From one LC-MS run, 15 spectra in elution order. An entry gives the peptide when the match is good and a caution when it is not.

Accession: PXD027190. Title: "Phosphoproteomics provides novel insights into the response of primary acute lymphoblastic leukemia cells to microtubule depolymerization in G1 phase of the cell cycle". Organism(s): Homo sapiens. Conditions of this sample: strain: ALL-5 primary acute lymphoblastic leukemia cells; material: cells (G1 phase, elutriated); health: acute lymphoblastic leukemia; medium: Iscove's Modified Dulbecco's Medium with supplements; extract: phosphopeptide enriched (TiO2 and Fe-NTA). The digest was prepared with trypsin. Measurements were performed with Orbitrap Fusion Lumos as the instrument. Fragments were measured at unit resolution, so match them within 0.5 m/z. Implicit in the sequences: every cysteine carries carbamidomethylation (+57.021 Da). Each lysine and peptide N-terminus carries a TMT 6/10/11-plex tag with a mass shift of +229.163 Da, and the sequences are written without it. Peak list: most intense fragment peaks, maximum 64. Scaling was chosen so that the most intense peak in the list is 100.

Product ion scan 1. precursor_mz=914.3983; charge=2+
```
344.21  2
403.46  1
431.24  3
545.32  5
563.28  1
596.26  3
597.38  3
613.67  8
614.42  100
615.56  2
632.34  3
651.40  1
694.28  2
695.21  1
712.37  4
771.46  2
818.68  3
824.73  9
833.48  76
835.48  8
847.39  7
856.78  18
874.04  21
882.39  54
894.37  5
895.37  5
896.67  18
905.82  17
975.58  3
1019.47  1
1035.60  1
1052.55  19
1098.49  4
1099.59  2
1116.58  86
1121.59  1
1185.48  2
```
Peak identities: 651.40: y5, 835.48: y7 +PS, 1116.58: y10 +PPS, 344.21: b1 +N, 431.24: b2 +S, 545.32: b3 +N, 712.37: b4 +S[Phospho], 1098.49: y10-H2O, 1185.48: y11-H3PO4, 614.42: b4-H3PO4, 694.28: b4-H2O, 895.37: b7-H3PO4, 975.58: b7-H2O, 615.56: b4-H3PO4 13C
Proposed sequence: NSNS[Phospho]PPSPSSM[Oxidation]NQR
Posterior probability: 0.95
Mods: phosphorylation on S4 and oxidation on M11
Monoisotopic mass: 1826.7821 Da
Precursor mass error: -0.0 ppm
Cleavages seen: 6 of 13

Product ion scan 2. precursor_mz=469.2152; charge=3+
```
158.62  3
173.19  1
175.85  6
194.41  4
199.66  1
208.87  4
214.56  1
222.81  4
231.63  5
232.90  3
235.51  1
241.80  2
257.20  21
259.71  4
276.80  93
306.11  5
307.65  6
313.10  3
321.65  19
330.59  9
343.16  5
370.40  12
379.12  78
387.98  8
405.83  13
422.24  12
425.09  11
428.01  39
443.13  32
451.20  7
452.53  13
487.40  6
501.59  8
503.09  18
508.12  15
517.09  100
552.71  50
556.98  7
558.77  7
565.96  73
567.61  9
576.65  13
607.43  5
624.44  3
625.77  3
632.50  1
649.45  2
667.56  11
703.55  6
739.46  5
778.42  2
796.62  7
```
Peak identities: 552.71: y4, 276.80: y4²⁺, 667.56: y5 +D, 796.62: y6 +E, 739.46: b4, 370.40: b4²⁺, 428.01: b5²⁺ +D, 501.59: b6²⁺ +F, 565.96: b7²⁺ +E, 649.45: y5-H2O, 321.65: b4-H3PO4²⁺, 379.12: b5-H3PO4²⁺, 452.53: b6-H3PO4²⁺, 517.09: b7-H3PO4²⁺, 567.61: b8-H3PO4²⁺
Proposed sequence: RGS[Phospho]EDFETR
Posterior probability: 0.99
Mods: phosphorylation on S3
Monoisotopic mass: 1404.6238 Da
Precursor mass error: +0.0 ppm
Cleavages seen: 5 of 8
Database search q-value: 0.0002

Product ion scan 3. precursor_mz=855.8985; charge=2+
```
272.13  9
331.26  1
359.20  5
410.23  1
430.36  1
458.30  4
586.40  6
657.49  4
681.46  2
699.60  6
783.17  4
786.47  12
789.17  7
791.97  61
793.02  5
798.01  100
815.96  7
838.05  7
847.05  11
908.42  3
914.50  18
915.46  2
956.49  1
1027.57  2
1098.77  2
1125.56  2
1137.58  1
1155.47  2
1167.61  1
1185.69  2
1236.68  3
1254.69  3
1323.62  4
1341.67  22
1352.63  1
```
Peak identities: 272.13: y2 +PR, 359.20: b1 +E, 458.30: b2 +V, 586.40: b3 +Q, 657.49: b4 +A, 786.47: b5 +E, 914.50: b6 +Q, 1098.77: b8 +PS, 1185.69: b9 +S, 908.42: y8-NH3, 956.49: y9-H3PO4, 1027.57: y10-H3PO4, 1236.68: y11-NH3, 1167.61: b9-H2O, 1341.67: b11-H3PO4, 331.26: a1, 430.36: a2, 847.05: precursor-H2O²⁺, 915.46: b6 13C
Proposed sequence: EVQAEQPSSSS[Phospho]PR
Posterior probability: 0.85
Also possible: EVQAEQPSSS[Phospho]SPR, probability 0.10
Too few site-determining ions to place the modification firmly.
Mods: phosphorylation on S11
Monoisotopic mass: 1709.7824 Da
Precursor mass error: -0.0 ppm
Cleavages seen: 9 of 12

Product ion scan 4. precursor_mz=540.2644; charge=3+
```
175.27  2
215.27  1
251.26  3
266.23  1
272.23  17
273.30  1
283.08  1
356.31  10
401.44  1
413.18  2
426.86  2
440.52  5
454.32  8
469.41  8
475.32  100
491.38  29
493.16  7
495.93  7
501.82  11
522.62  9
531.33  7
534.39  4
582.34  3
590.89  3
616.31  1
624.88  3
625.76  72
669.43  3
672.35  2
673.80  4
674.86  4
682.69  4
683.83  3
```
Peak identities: 175.27: y1 +R, 272.23: y2 +P, 251.26: b2²⁺ +RD, 426.86: b5²⁺ +STY, 590.89: b8²⁺ +SQL, 454.32: y4-H3PO4, 669.43: y6-H3PO4, 625.76: b9-H3PO4²⁺, 673.80: b10-H3PO4²⁺
Proposed sequence: RDSTYSQLS[Phospho]PR
Posterior probability: 0.99
Mods: phosphorylation on S9
Monoisotopic mass: 1617.7715 Da
Precursor mass error: -0.1 ppm
Cleavages seen: 5 of 10
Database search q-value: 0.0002

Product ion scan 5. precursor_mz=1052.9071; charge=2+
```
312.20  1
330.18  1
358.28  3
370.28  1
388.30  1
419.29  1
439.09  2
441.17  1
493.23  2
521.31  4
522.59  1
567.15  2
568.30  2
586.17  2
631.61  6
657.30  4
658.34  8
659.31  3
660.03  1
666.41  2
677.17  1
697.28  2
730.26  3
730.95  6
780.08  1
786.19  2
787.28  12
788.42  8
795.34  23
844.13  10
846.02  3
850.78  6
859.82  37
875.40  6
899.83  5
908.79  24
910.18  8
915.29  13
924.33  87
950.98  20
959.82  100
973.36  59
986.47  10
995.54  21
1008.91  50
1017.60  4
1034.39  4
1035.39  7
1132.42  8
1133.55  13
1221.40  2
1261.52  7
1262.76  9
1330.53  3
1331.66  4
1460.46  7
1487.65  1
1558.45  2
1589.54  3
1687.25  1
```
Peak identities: 677.17: y6, 844.13: y7 +S[Phospho], 973.36: y8 +E, 358.28: b1 +Q, 521.31: b2 +Y, 658.34: b3 +H, 787.28: b4 +E, 1132.42: b7 +SEE, 1261.52: b8 +E, 908.79: b12²⁺, 875.40: y8-H3PO4, 1133.55: y10-H3PO4, 986.47: b6-NH3, 1330.53: b9-H3PO4, 730.26: b10-H3PO4²⁺, 859.82: b12-H3PO4²⁺, 924.33: b13-H3PO4²⁺, 959.82: b14-H3PO4²⁺, 330.18: a1, 493.23: a2
Proposed sequence: QYHESEEES[Phospho]EEEEAA
Posterior probability: 0.55
Also possible: QYHES[Phospho]EEESEEEEAA, probability 0.45
Too few site-determining ions to place the modification firmly.

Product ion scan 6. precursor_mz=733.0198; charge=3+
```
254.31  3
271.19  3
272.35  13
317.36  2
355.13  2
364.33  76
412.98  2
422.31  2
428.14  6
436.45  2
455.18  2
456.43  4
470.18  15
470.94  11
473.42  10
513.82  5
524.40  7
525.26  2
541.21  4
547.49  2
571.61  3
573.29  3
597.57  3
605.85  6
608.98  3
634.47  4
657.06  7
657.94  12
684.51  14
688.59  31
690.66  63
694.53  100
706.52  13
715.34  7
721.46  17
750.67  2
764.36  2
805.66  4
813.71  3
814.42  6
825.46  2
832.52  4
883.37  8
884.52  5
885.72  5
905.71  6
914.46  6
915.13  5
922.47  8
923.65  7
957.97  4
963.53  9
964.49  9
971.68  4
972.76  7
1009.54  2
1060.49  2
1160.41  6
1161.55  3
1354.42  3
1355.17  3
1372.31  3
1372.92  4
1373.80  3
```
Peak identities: 272.35: y2 +PR, 428.14: y3 +R, 541.21: y4 +L, 271.19: y4²⁺, 364.33: y6²⁺ +SV, 470.18: y8²⁺ +PD, 513.82: y9²⁺ +S, 605.85: y11²⁺ +PS, 634.47: y12²⁺ +G, 706.52: y14²⁺ +GS, 317.36: b1 +S, 963.53: b17²⁺, 524.40: y4-NH3, 922.47: y8-NH3, 473.42: b3-H3PO4, 688.59: b5-H3PO4, 832.52: b7-H3PO4, 1160.41: b11-H3PO4, 914.46: b17-H3PO4²⁺, 525.26: y4-NH3 13C, 1161.55: b11-H3PO4 13C
Proposed sequence: SSS[Phospho]QSGSGPSSPDSVLRPR
Posterior probability: 0.45
Also possible: SS[Phospho]SQSGSGPSSPDSVLRPR, probability 0.25; S[Phospho]SSQSGSGPSSPDSVLRPR, probability 0.15; SSSQS[Phospho]GSGPSSPDSVLRPR, probability 0.05
Too few site-determining ions to place the modification firmly.

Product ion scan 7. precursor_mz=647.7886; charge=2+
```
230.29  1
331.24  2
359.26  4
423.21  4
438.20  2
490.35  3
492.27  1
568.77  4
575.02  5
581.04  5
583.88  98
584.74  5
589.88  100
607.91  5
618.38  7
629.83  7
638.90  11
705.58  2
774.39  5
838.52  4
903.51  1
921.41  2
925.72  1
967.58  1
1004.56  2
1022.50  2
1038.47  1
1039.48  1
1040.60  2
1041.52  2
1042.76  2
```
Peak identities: 423.21: y3 +FTR, 589.88: y4 +S[Phospho], 359.26: b1 +E, 490.35: b2 +M, 618.38: b3 +Q, 492.27: y4-H3PO4, 838.52: y7-H3PO4, 774.39: b5-H3PO4, 921.41: b6-H3PO4, 1022.50: b7-H3PO4, 638.90: precursor-H2O²⁺
Proposed sequence: EMQSS[Phospho]FTR
Posterior probability: 0.90
Also possible: EMQS[Phospho]SFTR, probability 0.05
Too few site-determining ions to place the modification firmly.
Mods: phosphorylation on S5
Monoisotopic mass: 1293.5627 Da
Precursor mass error: -0.1 ppm
Cleavages seen: 5 of 7
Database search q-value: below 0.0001

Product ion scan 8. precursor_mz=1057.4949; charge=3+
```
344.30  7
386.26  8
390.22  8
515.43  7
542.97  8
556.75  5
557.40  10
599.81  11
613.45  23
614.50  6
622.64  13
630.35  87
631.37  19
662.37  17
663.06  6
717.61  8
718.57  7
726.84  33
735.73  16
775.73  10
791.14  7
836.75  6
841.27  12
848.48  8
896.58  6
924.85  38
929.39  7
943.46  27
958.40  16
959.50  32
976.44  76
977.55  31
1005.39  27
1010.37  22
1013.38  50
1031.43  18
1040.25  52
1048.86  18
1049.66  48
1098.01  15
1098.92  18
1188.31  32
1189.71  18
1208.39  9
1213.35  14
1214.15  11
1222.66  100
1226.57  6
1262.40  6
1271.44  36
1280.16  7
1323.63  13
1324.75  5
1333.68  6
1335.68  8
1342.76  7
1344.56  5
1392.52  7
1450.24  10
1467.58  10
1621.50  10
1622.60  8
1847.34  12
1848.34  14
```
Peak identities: 390.22: y3 +NTR, 848.48: y8, 976.44: y9 +Q, 1188.31: y11 +PD, 1335.68: y12 +F, 1392.52: y13 +G, 1621.50: y16 +GAT, 924.85: y18²⁺ +PE, 1271.44: y24²⁺, 929.39: y26³⁺ +ED, 386.26: b1 +R, 515.43: b2 +E, 630.35: b3 +D, 717.61: b4 +S, 1323.63: b9, 775.73: b11²⁺ +PE, 1040.25: b17²⁺, 1098.01: b18²⁺ +D, 958.40: y9-H2O, 959.50: y9-NH3, 1344.56: y26-H3PO4²⁺, 896.58: y26-H3PO4³⁺, 556.75: b8-H3PO4²⁺, 841.27: b14-H3PO4²⁺, 943.46: b16-H3PO4²⁺, 1031.43: b17-H2O²⁺, 1048.86: b18-H3PO4²⁺, 613.45: b9-H3PO4²⁺ or b3-NH3, 662.37: b9²⁺ or b10-H3PO4²⁺, 631.37: b3 13C, 977.55: y9 13C, 1324.75: b9 13C, 1622.60: y16 13C
Proposed sequence: REDSRGS[Phospho]LIPEGATGFPDQGNTGENTR
Posterior probability: 0.60
Also possible: REDS[Phospho]RGSLIPEGATGFPDQGNTGENTR, probability 0.35
Too few site-determining ions to place the modification firmly.

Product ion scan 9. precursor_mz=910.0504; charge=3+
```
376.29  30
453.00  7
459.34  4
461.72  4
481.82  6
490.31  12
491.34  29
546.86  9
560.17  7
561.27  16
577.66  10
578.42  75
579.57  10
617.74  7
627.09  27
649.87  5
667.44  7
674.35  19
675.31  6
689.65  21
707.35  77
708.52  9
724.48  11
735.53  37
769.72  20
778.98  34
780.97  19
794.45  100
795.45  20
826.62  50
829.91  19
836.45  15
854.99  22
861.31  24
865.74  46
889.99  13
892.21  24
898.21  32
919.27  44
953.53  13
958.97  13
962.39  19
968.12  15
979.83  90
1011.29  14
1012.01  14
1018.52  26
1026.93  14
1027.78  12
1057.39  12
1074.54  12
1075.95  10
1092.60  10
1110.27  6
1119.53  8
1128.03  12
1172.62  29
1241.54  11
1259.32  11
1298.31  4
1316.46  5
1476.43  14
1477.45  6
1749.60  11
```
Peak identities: 376.29: y1 +K, 491.34: y2 +D, 578.42: y3 +S, 707.35: y4 +E, 794.45: y5 +S, 461.72: y6²⁺ +Q, 490.31: y7²⁺ +G, 1092.60: y8 +L, 546.86: y8²⁺, 627.09: y9²⁺ +C, 735.53: y11²⁺ +GC, 778.98: y12²⁺ +S, 836.45: y13²⁺ +D, 561.27: b3 +DSE, 674.35: b4 +L, 1057.39: b7 +S[Phospho]DT, 1172.62: b8 +D, 1316.46: b10 +SG, 1476.43: b11 +C, 1749.60: b13 +CL, 968.12: b15²⁺ +GQ, 1011.29: b16²⁺ +S, 1119.53: b18²⁺ +ES, 1074.54: b8-H3PO4, 1241.54: b9-H2O, 649.87: b10-H2O²⁺, 826.62: b13-H3PO4²⁺, 854.99: b14-H3PO4²⁺, 919.27: b15-H3PO4²⁺, 958.97: b15-H2O²⁺, 962.39: b16-H3PO4²⁺, 1026.93: b17-H3PO4²⁺, 1128.03: b19-H3PO4²⁺, 579.57: y3 13C, 675.31: b4 13C, 708.52: y4 13C, 795.45: y5 13C, 1477.45: b11 13C
Proposed sequence: DSELS[Phospho]DTDSGCCLGQSESDK
Posterior probability: 0.90
Also possible: DSELSDT[Phospho]DSGCCLGQSESDK, probability 0.05
Too few site-determining ions to place the modification firmly.
Mods: phosphorylation on S5
Monoisotopic mass: 2727.1294 Da
Precursor mass error: -0.0 ppm
Cleavages seen: 15 of 19
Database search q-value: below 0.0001

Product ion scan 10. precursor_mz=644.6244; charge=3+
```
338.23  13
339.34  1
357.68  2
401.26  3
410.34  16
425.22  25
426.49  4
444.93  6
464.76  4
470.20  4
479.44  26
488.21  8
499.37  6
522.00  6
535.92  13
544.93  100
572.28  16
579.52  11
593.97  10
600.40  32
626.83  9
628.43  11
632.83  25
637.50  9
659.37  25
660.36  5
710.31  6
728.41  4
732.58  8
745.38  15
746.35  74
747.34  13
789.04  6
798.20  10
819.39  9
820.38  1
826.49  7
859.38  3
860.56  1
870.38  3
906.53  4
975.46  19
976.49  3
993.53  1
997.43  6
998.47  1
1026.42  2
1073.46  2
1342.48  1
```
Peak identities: 338.23: y2 +YR, 425.22: y3 +S, 572.28: y4 +F, 659.37: y5 +S, 746.35: y6 +S, 859.38: y7 +I, 1026.42: y8 +S[Phospho], 819.39: b6, 410.34: b6²⁺, 906.53: b7 +S, 1073.46: b8 +S[Phospho], 593.97: b9²⁺ +I, 637.50: b10²⁺ +S, 798.20: b13²⁺ +SFS, 464.76: y8-H3PO4²⁺, 444.93: b7-H2O²⁺, 975.46: b8-H3PO4, 488.21: b8-H3PO4²⁺, 544.93: b9-H3PO4²⁺, 628.43: b10-H2O²⁺, 745.38: b12-H2O²⁺, 789.04: b13-H2O²⁺, 870.38: b14-H2O²⁺, 600.40: b4-NH3 or y10²⁺, 660.36: y5 13C, 747.34: y6 13C, 820.38: b6 13C, 860.56: y7 13C, 976.49: b8-H3PO4 13C
Proposed sequence: TQTGDSSS[Phospho]ISSFSYR
Posterior probability: 0.80
Also possible: TQTGDSS[Phospho]SISSFSYR, probability 0.10
Too few site-determining ions to place the modification firmly.

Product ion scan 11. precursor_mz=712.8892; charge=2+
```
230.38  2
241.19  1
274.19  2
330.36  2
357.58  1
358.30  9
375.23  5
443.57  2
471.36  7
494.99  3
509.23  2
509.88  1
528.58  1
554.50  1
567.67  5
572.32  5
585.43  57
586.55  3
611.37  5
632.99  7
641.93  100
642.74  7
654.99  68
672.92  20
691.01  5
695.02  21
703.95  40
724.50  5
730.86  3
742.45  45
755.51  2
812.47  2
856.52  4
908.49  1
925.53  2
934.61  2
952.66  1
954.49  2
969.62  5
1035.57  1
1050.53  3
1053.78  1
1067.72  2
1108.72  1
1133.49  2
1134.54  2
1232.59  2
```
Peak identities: 274.19: y2 +VR, 375.23: y3 +T, 585.43: y5 +PI, 358.30: b1 +Q, 572.32: b3 +IT, 755.51: y7-H3PO4, 856.52: y8-H3PO4, 969.62: y9-H3PO4, 742.45: b5-H3PO4, 952.66: b7-H3PO4, 1232.59: b9-H2O, 812.47: a5, 703.95: precursor-H2O²⁺, 586.55: y5 13C
Proposed sequence: QITTS[Phospho]PITVR
Posterior probability: 0.98
Mods: phosphorylation on S5
Monoisotopic mass: 1423.7639 Da
Precursor mass error: -0.0 ppm
Cleavages seen: 5 of 9
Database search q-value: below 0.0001

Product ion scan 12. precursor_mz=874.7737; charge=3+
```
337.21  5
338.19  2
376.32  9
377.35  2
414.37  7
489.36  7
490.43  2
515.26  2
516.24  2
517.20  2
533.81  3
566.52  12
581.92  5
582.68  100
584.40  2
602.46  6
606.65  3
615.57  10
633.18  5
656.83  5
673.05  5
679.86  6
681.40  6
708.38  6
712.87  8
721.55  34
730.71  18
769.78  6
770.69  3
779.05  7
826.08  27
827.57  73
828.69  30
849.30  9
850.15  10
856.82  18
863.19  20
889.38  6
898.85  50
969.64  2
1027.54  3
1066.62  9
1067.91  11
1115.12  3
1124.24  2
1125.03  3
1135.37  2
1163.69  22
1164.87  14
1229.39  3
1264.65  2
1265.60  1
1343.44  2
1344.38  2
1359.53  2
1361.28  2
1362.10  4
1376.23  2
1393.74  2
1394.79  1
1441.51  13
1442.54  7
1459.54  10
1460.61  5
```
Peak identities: 376.32: y1 +K, 489.36: y2 +I, 602.46: y3 +L, 827.57: y5 +PQ, 414.37: y5²⁺, 969.64: y7 +AA, 1066.62: y8 +P, 533.81: y8²⁺, 1163.69: y9 +P, 582.68: y9²⁺, 1264.65: y10 +T, 633.18: y10²⁺, 1393.74: y11 +E, 515.26: b2 +RE, 1229.39: b8, 615.57: b8²⁺, 679.86: b9²⁺ +E, 1459.54: b10 +T, 863.19: b13²⁺ +PPA, 898.85: b14²⁺ +A, 1067.91: b17²⁺ +PQL, 566.52: b8-H3PO4²⁺, 1441.51: b10-H2O, 681.40: b10-H3PO4²⁺, 721.55: b10-H2O²⁺, 769.78: b11-H2O²⁺, 849.30: b14-H3PO4²⁺, 889.38: b14-H2O²⁺, 1115.12: b18-H2O²⁺, 730.71: b10²⁺ or y4, 377.35: y1 13C, 490.43: y2 13C, 828.69: y5 13C, 1164.87: y9 13C, 1265.60: y10 13C, 1394.79: y11 13C, 1460.61: b10 13C
Proposed sequence: RESESES[Phospho]DETPPAAPQLIK
Posterior probability: 0.40
Also possible: RES[Phospho]ESESDETPPAAPQLIK, probability 0.35; RESES[Phospho]ESDETPPAAPQLIK, probability 0.20
Too few site-determining ions to place the modification firmly.

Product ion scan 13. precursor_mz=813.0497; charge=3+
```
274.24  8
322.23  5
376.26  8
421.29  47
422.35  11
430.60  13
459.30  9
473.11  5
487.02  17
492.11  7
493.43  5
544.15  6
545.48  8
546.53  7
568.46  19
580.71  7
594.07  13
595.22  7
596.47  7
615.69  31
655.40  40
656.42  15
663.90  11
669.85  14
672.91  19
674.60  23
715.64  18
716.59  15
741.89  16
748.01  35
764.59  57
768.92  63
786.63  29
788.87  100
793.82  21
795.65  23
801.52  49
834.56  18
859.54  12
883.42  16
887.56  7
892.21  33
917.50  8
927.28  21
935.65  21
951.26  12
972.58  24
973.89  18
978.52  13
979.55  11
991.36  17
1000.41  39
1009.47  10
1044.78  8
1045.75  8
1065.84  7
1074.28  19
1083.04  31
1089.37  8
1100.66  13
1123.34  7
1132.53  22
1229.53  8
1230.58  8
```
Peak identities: 274.24: y2 +VR, 421.29: y3 +F, 568.46: y4 +F, 655.40: y5 +S, 459.30: b2 +TQ, 674.60: b4 +SQ, 859.54: b6 +QG, 972.58: b7 +L, 1100.66: b8 +Q, 1229.53: b9 +E, 615.69: b9²⁺, 892.21: b14²⁺, 935.65: b15²⁺ +S, 422.35: y3 13C, 1230.58: b9 13C
Proposed sequence: TQSQQGLQENS[Phospho]SGQSFFVR
Posterior probability: 0.60
Also possible: TQSQQGLQENSS[Phospho]GQSFFVR, probability 0.35
Too few site-determining ions to place the modification firmly.

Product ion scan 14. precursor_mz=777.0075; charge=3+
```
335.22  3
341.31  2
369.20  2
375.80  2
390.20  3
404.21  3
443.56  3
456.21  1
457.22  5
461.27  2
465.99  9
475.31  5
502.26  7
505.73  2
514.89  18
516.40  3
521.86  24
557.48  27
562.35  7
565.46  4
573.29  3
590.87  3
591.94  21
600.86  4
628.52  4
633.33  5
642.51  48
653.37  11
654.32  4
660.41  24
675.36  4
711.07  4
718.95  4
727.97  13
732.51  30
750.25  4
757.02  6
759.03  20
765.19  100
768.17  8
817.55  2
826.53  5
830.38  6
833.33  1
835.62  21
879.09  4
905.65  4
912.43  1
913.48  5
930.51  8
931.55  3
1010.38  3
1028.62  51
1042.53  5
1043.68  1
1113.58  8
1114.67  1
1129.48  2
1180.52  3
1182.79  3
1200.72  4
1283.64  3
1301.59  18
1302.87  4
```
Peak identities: 335.22: y2 +CR, 502.26: y3 +S[Phospho], 573.29: y4 +A, 660.41: y5 +S, 830.38: y7 +GI, 1028.62: y9 +PT, 514.89: y9²⁺, 1129.48: y10 +T, 565.46: y10²⁺, 653.37: b3 +EM[Oxidation]F, 913.48: b5 +PY, 1042.53: b6 +E, 521.86: b6²⁺, 1113.58: b7 +A, 557.48: b7²⁺, 1200.72: b8 +S, 1301.59: b9 +T, 835.62: b13²⁺, 879.09: b14²⁺ +S, 404.21: y3-H3PO4, 475.31: y4-H3PO4, 562.35: y5-H3PO4, 675.36: y6-H3PO4, 930.51: y9-H3PO4, 465.99: y9-H3PO4²⁺, 516.40: y10-H3PO4²⁺, 1283.64: b9-H2O, 642.51: b9-H2O²⁺, 826.53: b13-H2O²⁺, 732.51: y7-H3PO4 or b4-H2O, 654.32: b3 13C, 1043.68: b6 13C, 1114.67: b7 13C
Proposed sequence: EM[Oxidation]FPYEASTPTGISAS[Phospho]CR
Posterior probability: 0.98
Mods: oxidation on M2 and phosphorylation on S16
Monoisotopic mass: 2328.0006 Da
Precursor mass error: +0.0 ppm
Cleavages seen: 11 of 17
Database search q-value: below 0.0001

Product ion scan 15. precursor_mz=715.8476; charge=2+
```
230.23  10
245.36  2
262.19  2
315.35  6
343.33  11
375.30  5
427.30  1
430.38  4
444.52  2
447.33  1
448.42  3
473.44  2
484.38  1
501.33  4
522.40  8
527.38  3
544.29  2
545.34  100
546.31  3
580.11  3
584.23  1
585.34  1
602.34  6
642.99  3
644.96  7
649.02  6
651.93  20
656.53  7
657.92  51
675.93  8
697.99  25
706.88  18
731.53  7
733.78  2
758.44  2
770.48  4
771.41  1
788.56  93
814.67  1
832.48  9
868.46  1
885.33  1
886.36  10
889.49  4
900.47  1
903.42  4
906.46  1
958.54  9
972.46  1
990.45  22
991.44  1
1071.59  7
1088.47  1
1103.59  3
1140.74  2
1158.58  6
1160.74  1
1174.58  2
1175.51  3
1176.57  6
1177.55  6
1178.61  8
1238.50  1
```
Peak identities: 262.19: y2 +SR, 375.30: y3 +L, 886.36: y7, 343.33: b1 +I, 430.38: b2 +S, 545.34: b3 +D, 731.53: b4 +W, 832.48: b5 +T, 889.49: b6 +G, 501.33: y5-H3PO4, 602.34: y6-H3PO4, 788.56: y7-H3PO4, 903.42: y8-H3PO4, 990.45: y9-H3PO4, 527.38: b3-H2O, 958.54: b7-H3PO4, 1071.59: b8-H3PO4, 1158.58: b9-H3PO4, 315.35: a1, 706.88: precursor-H2O²⁺, 546.31: b3 13C, 991.44: y9-H3PO4 13C
Proposed sequence: ISDWTGS[Phospho]LSR
Posterior probability: 0.99
Mods: phosphorylation on S7
Monoisotopic mass: 1429.6806 Da
Precursor mass error: +0.1 ppm
Cleavages seen: 8 of 9